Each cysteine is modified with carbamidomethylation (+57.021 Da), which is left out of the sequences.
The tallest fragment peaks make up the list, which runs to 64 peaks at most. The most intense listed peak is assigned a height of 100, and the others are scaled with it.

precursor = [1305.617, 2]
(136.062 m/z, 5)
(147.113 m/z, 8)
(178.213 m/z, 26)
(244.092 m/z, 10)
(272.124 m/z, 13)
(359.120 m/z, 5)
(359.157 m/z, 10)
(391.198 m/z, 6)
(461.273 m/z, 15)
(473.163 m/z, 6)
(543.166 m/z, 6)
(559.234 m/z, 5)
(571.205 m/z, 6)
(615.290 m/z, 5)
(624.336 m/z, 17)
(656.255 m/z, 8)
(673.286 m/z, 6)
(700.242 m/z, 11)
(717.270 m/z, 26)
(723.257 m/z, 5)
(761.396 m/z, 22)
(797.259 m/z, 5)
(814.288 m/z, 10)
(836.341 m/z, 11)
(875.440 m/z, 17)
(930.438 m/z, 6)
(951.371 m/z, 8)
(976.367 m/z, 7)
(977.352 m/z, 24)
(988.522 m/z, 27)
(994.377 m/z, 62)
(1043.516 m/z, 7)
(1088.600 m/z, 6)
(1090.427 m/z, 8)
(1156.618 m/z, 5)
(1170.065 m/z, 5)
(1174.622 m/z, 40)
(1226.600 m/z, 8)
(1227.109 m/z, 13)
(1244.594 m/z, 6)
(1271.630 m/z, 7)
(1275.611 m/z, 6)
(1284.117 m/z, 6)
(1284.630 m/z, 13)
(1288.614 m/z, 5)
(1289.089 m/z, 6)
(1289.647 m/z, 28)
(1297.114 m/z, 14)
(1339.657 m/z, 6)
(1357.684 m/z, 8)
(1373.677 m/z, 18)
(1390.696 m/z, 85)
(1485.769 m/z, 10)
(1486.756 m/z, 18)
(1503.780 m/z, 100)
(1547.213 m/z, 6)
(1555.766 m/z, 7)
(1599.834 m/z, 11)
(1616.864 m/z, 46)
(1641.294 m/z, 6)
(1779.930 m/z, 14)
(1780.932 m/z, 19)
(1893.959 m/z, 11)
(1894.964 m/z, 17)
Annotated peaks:
y1 147.11
internal EN 244.09
internal N[+0.9840]EN 359.12
internal NYI 391.20
y4 461.27
y5 624.34
y6 761.40
y7 875.44
y8 988.52
b9-NH3 1090.43
y10-H2O 1156.62
y10 1174.62
y11-H2O 1271.63
y11 1289.65
parent-NH3^2 1297.11
y12-NH3 1373.68
y12 1390.70
y13-H2O 1485.77
y13-NH3 1486.76
y13 1503.78
y14-NH3 1599.83
y14 1616.86
y15 1779.93
y15+i 1780.93
y16 1893.96
y16+i 1894.96
Top hit: [+42.0106]-DLSDN[+0.9840]ENYIITDSVLNHYNSLK, probability 90%; alternatively [+42.0106]-DLSDNEN[+0.9840]YIITDSVLNHYNSLK, probability 5%
Too few site-determining ions to place the modification firmly.
Monoisotopic mass: 2609.2133 Da; Intensity explained: 60%; Bond coverage: 13 of 21; Residues whose order the peaks leave open: D1-E6, S13-V14, N19-L21

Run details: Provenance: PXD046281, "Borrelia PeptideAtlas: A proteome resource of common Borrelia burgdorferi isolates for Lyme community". The sample comes from Borreliella burgdorferi. The sample: run type: fraction series; strain: B31-5A4; extract: total proteome, high pH reversed-phase fractionation; fraction: fraction 1.